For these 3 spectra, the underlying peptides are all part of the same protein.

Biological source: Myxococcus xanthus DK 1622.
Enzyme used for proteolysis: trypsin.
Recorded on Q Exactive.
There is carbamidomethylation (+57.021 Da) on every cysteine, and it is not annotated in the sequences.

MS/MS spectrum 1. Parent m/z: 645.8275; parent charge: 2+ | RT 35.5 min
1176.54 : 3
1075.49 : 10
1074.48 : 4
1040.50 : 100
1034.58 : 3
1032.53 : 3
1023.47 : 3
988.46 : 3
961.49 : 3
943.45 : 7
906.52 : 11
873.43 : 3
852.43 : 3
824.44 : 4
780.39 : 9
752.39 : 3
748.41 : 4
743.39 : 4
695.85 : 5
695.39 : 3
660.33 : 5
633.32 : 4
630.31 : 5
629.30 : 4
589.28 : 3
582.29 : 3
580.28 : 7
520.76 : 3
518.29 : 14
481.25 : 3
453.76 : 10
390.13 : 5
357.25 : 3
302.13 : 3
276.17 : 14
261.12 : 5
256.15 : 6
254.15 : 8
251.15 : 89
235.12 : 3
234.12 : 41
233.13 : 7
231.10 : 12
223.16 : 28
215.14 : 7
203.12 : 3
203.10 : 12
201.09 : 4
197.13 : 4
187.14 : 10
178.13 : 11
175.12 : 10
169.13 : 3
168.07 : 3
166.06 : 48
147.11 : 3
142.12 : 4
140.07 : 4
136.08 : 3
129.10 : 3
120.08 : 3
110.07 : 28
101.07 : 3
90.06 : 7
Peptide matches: {"LHPYFDLETR": "99%"}
Ions assigned:
175.12: y1
276.17: y2
518.29: y4
633.32: y5
780.39: y6
943.45: y7
1040.50: y8
520.76: y8++
589.28: y9++
251.15: b2
1023.47: y8-NH3
580.28: y9-H2O++
223.16: a2
203.10: int. ET-CO
231.10: int. ET
233.13: int. PY-CO
261.12: int. PY
110.07: H immonium
120.08: F immonium
136.08: Y immonium

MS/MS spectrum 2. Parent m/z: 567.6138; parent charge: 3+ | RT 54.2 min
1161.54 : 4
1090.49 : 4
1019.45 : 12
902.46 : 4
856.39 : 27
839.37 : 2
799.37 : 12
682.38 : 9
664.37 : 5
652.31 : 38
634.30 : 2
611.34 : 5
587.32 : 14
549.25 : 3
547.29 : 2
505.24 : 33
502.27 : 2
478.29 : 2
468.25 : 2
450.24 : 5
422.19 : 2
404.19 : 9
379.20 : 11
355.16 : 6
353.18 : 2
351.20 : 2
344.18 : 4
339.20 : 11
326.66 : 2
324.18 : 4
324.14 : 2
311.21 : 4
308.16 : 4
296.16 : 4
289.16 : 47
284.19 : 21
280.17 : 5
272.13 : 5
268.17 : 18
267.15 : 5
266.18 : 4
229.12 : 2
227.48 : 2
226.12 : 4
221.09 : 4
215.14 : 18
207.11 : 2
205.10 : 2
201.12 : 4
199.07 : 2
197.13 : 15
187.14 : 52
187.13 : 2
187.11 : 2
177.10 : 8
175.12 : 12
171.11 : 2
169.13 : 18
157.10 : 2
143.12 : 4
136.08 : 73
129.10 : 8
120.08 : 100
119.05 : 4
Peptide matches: {"TLEPVAAYGFFTDNR": "99%"}
Ions assigned:
175.12: y1
289.16: y2
404.19: y3
505.24: y4
652.31: y5
326.66: y5++
799.37: y6
856.39: y7
1019.45: y8
1090.49: y9
1161.54: y10
215.14: b2
344.18: b3
611.34: b6
682.38: b7
902.46: b9
272.13: y2-NH3
634.30: y5-H2O
839.37: y7-NH3
197.13: b2-H2O
664.37: b7-H2O
187.14: a2
143.12: int. VA-CO
171.11: int. VA
177.10: int. GF-CO
205.10: int. GF
221.09: int. YG
268.17: int. PVA
339.20: int. PVAA
502.27: int. PVAAY
120.08: F immonium
136.08: Y immonium

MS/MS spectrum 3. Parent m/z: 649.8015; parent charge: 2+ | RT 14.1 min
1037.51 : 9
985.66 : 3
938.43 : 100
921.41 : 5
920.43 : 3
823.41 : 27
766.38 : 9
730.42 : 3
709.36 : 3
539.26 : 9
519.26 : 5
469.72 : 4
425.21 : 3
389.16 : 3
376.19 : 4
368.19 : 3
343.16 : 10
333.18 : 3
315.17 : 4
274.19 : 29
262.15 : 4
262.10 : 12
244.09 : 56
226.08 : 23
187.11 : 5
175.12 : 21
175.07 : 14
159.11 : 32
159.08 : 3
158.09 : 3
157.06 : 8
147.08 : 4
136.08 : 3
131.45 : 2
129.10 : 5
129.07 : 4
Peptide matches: {"SSSVDGGGLNYSR": "99%"}
Ions assigned:
175.12: y1
262.15: y2
425.21: y3
539.26: y4
709.36: y6
766.38: y7
823.41: y8
938.43: y9
469.72: y9++
1037.51: y10
519.26: y10++
175.07: b2
262.10: b3
158.09: y1-NH3
920.43: y9-H2O
921.41: y9-NH3
157.06: b2-H2O
244.09: b3-H2O
343.16: b4-H2O
147.08: a2
159.11: int. SV-CO
187.11: int. SV
136.08: Y immonium

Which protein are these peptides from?
Uncharacterized protein (MXAN_1916, Q1DB13).

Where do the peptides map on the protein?
LHPYFDLETR (45-54), TLEPVAAYGFFTDNR (323-337), SSSVDGGGLNYSR (398-410).

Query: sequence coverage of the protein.
9% (38 of 421 residues).